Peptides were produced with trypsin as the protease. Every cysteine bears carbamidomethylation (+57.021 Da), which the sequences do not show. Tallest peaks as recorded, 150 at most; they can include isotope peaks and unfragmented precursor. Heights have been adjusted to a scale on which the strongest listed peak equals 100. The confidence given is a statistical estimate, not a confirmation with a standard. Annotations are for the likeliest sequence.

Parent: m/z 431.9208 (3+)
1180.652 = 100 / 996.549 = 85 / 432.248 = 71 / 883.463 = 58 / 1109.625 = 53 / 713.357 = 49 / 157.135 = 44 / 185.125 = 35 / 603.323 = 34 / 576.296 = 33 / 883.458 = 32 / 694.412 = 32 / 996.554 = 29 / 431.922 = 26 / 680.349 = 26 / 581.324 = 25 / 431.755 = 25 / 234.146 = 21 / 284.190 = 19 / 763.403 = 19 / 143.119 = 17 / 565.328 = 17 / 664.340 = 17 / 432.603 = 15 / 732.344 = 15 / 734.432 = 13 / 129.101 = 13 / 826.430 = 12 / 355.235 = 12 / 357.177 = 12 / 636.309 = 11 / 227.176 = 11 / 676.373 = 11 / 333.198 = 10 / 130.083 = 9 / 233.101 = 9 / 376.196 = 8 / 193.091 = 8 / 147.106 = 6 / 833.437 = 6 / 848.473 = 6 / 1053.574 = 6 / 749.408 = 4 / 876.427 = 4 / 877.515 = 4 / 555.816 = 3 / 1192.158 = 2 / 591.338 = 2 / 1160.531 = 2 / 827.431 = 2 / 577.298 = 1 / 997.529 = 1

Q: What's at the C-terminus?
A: Lysine, i.e. K.

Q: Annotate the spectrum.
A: y2+ +SK 234.146 | y3+ +V 333.198 | y5+ +NE 576.296 | y6+ +H 713.357 | y6++ 357.177 | y7+ +I 826.430 | y8+ +G 883.463 | y9+ +L 996.549 | y10+ +I 1109.625 | y11+ +A 1180.652 | b2+ +LA 185.125 | y1-H2O+ 129.101 | y1-NH3+ 130.083 | b11-H2O++ 565.328 | a2+ 157.135 | p+++ 431.922 | int. IL 227.176 | int. AILG 355.235 | y5+ M+1 577.298 | y7+ M+1 827.431

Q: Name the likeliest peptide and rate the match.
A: LAILGIHNEVSK (confidence 0.99)

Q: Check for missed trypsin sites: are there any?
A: There are none.